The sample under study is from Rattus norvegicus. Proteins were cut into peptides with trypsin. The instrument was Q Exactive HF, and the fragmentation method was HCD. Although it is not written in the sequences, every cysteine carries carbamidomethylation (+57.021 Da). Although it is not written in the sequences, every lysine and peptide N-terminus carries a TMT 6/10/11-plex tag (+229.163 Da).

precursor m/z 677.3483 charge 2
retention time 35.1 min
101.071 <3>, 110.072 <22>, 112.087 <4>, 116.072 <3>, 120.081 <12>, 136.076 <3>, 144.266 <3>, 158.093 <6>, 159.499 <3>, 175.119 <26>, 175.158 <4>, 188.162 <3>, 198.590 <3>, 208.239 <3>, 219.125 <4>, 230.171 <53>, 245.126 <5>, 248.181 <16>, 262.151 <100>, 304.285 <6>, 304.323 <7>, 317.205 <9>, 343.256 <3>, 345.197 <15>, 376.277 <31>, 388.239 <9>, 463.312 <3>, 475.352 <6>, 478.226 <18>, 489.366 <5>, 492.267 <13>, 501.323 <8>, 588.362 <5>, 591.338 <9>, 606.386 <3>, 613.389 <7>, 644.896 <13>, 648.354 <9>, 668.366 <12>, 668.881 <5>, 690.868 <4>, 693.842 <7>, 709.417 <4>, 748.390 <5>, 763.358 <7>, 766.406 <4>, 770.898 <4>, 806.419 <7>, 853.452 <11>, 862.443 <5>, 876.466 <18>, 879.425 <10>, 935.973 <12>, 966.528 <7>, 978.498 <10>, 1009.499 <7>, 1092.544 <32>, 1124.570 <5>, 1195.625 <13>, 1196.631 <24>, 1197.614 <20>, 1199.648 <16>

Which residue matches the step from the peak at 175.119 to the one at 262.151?
Observed difference: 87.032. Matching residue: serine (S). Residue mass: 87.032.

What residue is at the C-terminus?
R, that is, arginine.

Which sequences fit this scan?
1. DFVGLDTDSR - 99%

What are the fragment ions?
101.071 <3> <none>, 110.072 <22> <none>, 112.087 <4> <imm(R-NH3)>, 116.072 <3> <none>, 120.081 <12> <imm(F)>, 136.076 <3> <none>, 144.266 <3> <none>, 158.093 <6> <y1-NH3>, 159.499 <3> <none>, 175.119 <26> <y1>, 175.158 <4> <none>, 188.162 <3> <none>, 198.590 <3> <none>, 208.239 <3> <none>, 219.125 <4> <none>, 230.171 <53> <cleaved tag>, 245.126 <5> <y2-NH3>, 248.181 <16> <none>, 262.151 <100> <y2>, 304.285 <6> <none>, 304.323 <7> <none>, 317.205 <9> <a1>, 343.256 <3> <none>, 345.197 <15> <b1>, 376.277 <31> <none>, 388.239 <9> <none>, 463.312 <3> <none>, 475.352 <6> <none>, 478.226 <18> <y4>, 489.366 <5> <none>, 492.267 <13> <b2>, 501.323 <8> <none>, 588.362 <5> <none>, 591.338 <9> <b3>, 606.386 <3> <none>, 613.389 <7> <none>, 644.896 <13> <none>, 648.354 <9> <b4>, 668.366 <12> <none>, 668.881 <5> <none>, 690.868 <4> <none>, 693.842 <7> <none>, 709.417 <4> <none>, 748.390 <5> <none>, 763.358 <7> <y7>, 766.406 <4> <none>, 770.898 <4> <none>, 806.419 <7> <none>, 853.452 <11> <none>, 862.443 <5> <none>, 876.466 <18> <b6>, 879.425 <10> <none>, 935.973 <12> <none>, 966.528 <7> <none>, 978.498 <10> <none>, 1009.499 <7> <y9>, 1092.544 <32> <b8>, 1124.570 <5> <none>, 1195.625 <13> <none>, 1196.631 <24> <none>, 1197.614 <20> <none>, 1199.648 <16> <none>
Probable co-eluting peptide: SALSCMVK (2+, m/z 677.39): y1 at 376.28; b2 at 388.24; b3 at 501.32; y3 at 606.39; b5 at 748.39; y5 at 853.45; b6 at 879.43; y6 at 966.53; b7 at 978.50